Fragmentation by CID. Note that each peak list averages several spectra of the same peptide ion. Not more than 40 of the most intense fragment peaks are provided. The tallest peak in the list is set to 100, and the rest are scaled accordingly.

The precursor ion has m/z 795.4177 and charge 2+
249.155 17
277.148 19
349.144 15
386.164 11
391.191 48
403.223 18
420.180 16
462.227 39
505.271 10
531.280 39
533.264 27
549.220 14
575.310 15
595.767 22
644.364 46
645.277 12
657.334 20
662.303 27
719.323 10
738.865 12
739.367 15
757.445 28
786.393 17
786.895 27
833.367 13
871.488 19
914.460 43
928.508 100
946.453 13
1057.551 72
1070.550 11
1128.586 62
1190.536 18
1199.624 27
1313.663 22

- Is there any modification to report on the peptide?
  No, none.

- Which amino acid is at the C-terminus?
  That is arginine (R).

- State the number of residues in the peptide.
  Residues: 14.

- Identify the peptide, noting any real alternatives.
  IYNAAEGNLLQEVR
Estimated confidence: high

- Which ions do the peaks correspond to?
  y3 = 403.223, y4 = 531.280, y5 = 644.364, y6 = 757.445, y7 = 871.488, y8 = 928.508, y9 = 1057.551, y10 = 1128.586, y11 = 1199.624, y12 = 1313.663, y12^2 = 657.334, y13^2 = 738.865, b2 = 277.148, b3 = 391.191, b4 = 462.227, b5 = 533.264, b6 = 662.303, b7 = 719.323, b8 = 833.367, b9 = 946.453, b6-NH3 = 645.277, a2 = 249.155, a5 = 505.271, precursor-H2O^2 = 786.393, precursor-NH3^2 = 786.895, int. YNA = 349.144, int. NAAE = 386.164, int. YNAA = 420.180, y13^2 iso1 = 739.367

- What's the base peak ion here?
  m/z 928.508: y8, the last 8 residues (GNLLQEVR), charge 1+.

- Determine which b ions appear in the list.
  b2, b3, b4, b5, b6, b7, b8 and b9.